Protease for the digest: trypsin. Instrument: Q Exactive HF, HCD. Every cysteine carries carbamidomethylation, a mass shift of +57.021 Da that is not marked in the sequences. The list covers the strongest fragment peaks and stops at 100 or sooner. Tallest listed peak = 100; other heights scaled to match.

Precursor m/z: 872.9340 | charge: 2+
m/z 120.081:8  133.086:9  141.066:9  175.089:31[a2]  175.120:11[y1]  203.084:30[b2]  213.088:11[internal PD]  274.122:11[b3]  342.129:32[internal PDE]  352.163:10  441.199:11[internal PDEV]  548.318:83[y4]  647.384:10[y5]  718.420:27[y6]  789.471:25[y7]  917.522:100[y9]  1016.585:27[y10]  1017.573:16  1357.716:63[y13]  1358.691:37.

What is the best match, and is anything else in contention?
AMANPDEVGAAAVPYLR
Assignment confidence: almost certain

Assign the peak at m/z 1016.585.
The signal at m/z 1016.585 is annotated y10: the last 10 residues (VGAAAVPYLR), charge 1+.